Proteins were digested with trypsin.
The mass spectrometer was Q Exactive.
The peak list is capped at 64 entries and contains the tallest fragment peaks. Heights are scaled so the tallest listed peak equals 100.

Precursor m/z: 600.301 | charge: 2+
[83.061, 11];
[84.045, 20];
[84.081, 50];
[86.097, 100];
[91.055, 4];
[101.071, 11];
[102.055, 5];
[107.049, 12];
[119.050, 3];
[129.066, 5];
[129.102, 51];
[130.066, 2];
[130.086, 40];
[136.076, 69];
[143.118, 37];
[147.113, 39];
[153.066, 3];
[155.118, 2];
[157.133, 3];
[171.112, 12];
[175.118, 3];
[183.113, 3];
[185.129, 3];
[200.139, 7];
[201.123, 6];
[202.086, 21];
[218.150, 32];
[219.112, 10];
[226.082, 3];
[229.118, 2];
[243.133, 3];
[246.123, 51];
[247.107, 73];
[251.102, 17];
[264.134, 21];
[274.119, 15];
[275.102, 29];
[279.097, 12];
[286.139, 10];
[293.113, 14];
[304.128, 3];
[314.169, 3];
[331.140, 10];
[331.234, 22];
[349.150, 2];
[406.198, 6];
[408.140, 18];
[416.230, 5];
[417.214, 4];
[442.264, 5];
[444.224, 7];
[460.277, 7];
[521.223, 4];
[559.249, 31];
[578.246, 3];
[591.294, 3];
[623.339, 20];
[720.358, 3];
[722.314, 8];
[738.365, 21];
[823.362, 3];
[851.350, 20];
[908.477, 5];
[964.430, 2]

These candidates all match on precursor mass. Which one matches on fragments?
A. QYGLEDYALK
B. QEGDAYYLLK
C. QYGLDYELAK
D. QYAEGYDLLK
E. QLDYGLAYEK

(C)
The matched b and y ions number 5 for A, 1 for B, 8 for C, 2 for D and 2 for E.

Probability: 99%
Interpreted peaks: 84.045: immonium E-H2O, 84.081: immonium K-NH3, 86.097: immonium L/I, 101.071: a1, 102.055: immonium E, 129.102: y1-H2O, 130.086: y1-NH3, 136.076: immonium Y, 143.118: GL-CO internal, 147.113: y1, 157.133: LA-CO internal, 171.112: GL internal, 185.129: LA internal, 200.139: y2-H2O, 201.123: y2-NH3, 218.150: y2, 229.118: LD internal, 243.133: EL internal, 251.102: DY-CO internal, 264.134: a2, 274.119: b2-H2O, 275.102: b2-NH3, 279.097: DY internal, 286.139: GLD internal, 293.113: YE internal, 314.169: ELA internal, 331.140: b3-H2O, 331.234: y3, 349.150: b3, 406.198: YEL internal, 408.140: DYE internal, 442.264: y4-H2O, 444.224: b4-H2O, 460.277: y4, 521.223: LDYE internal, 559.249: b5-H2O, 591.294: precursor-H2O²⁺, 623.339: y5, 720.358: y6-H2O, 722.314: b6-H2O, 738.365: y6, 851.350: b7-H2O, 908.477: y8